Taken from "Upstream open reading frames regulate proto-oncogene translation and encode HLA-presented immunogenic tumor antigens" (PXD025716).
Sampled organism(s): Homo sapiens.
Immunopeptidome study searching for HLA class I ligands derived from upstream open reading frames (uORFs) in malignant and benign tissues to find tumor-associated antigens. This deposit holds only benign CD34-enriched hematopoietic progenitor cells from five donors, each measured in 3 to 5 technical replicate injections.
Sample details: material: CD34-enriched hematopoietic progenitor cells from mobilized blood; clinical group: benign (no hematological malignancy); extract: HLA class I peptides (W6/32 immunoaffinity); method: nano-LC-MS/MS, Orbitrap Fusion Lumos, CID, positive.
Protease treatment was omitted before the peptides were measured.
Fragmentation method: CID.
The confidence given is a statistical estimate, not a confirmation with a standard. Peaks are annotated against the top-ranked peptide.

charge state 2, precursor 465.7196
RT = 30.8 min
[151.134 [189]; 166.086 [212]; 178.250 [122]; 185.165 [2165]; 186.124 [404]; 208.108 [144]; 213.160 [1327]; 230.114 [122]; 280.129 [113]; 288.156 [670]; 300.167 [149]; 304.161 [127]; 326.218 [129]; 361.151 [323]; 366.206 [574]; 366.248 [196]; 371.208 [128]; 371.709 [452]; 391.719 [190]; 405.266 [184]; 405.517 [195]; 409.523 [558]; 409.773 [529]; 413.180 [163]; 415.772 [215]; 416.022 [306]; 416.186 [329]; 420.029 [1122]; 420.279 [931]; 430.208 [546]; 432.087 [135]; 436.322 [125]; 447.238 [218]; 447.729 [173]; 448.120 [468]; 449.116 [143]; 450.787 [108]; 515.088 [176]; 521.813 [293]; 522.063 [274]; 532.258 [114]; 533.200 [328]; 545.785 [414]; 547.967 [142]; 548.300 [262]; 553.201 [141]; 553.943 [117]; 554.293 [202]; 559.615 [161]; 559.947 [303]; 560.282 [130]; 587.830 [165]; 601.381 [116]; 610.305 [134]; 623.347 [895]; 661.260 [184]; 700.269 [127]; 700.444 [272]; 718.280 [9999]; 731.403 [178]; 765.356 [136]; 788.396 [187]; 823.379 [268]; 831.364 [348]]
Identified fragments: 166.086 y1 | 533.200 y4 | 661.260 y5 | 718.280 y6 | 831.364 y7 | 416.186 y7++ | 213.160 b2 | 765.356 b7 | 700.269 y6-H2O | 185.165 a2
Best match: VIGQDHDF (99%)
PTMs: none; Calculated monoisotopic mass: 929.4243 Da; Backbone bonds with an ion: 5 of 7; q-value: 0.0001; Protein: Nuclear autoantigen Sp-100 (SP100, P23497); Location: 399-406; Taxon: Homo sapiens; Neutral mass: 929.425 Da; Order taken from the database: D5-D7